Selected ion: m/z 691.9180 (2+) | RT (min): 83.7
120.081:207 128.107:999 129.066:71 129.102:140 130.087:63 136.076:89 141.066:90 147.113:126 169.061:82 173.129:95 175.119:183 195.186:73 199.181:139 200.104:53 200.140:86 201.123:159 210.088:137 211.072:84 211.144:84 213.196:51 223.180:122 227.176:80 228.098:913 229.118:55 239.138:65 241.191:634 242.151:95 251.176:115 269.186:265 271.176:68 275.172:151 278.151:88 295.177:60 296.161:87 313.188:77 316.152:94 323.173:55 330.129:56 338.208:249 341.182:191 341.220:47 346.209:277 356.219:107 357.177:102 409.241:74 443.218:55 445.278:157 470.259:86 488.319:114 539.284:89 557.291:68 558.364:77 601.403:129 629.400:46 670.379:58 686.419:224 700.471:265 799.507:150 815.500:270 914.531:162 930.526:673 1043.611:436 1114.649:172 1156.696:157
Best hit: (ac)-LLSLDLGALVAGAK
Estimated confidence: likely, 80%
Lower-ranked matches: none
Annotation: 128.11 -> a1, 129.10 -> y1-H2O, 130.09 -> y1-NH3, 147.11 -> y1, 200.10 -> AGA internal, 200.14 -> y2-H2O, 201.12 -> y2-NH3, 241.19 -> a2, 242.15 -> LGA internal, 251.18 -> b2-H2O, 269.19 -> b2, 275.17 -> y3, 316.15 -> SLD internal, 338.21 -> b3-H2O, 341.22 -> GALV internal, 346.21 -> y4, 356.22 -> b3, 357.18 -> DLGA internal, 445.28 -> y5, 558.36 -> y6, 629.40 -> y7, 686.42 -> y8, 799.51 -> y9, 914.53 -> y10, 1114.65 -> y12

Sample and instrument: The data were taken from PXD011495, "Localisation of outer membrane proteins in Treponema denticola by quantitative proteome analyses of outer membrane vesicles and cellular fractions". Origin (species): Treponema denticola ATCC 35405. Sample conditions: strain: ATCC 35405. The sample was digested using trypsin. Instrument: Q Exactive (fragmentation by HCD).